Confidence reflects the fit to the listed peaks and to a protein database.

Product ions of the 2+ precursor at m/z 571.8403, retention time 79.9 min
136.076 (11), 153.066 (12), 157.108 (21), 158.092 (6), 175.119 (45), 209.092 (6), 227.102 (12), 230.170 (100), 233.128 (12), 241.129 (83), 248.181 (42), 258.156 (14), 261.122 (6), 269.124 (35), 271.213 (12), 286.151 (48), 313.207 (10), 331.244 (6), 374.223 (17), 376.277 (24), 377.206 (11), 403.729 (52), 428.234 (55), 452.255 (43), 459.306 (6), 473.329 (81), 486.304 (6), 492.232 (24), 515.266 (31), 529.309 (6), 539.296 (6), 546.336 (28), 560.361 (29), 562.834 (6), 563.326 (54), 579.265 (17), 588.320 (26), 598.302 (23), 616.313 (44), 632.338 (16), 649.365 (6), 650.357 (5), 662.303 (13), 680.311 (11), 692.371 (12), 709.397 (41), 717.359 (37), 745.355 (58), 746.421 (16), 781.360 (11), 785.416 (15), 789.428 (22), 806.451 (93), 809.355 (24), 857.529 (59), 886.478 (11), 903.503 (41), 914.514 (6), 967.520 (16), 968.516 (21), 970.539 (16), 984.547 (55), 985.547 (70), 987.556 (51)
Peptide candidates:
1. REPSLSPK(tmt) (prob. 95%)
Modifications: a TMT 6/10/11-plex tag on K8
Formula: C47[13C]4H88N13[15N]O15
Theoretical neutral mass: 1141.6658 Da
Share of listed intensity explained: 25%
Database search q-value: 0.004
Protein: Complement decay-accelerating factor (CD55, P08174)
Position in protein: 135-142
Species: Homo sapiens
Measured neutral mass: 1141.666 Da
Order not fixed by the main ion series: R1-E2, P3-L5
Ion assignments: 230.170 is whole tag | 258.156 is a(2) | 269.124 is b(2)-NH3 | 286.151 is b(2) | 376.277 is y(1) | 473.329 is y(2) | 560.361 is y(3) | 562.834 is p-H2O 2+ | 563.326 is p-NH3 2+ | 857.529 is y(6)

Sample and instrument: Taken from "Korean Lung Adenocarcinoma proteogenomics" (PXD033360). This sample is of Homo sapiens origin. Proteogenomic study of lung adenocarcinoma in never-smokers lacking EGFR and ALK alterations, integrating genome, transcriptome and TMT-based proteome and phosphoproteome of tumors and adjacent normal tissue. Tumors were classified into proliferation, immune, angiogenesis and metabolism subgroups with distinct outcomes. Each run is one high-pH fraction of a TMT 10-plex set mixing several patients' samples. Recorded for this sample: material: lung tissue; clinical group: never-smoker lung adenocarcinoma without EGFR or ALK alteration; extract: tryptic peptides, high-pH reversed-phase fraction, global proteome; fraction: 1. The protease used was trypsin. The instrument in this experiment was Q Exactive; ions were fragmented by HCD.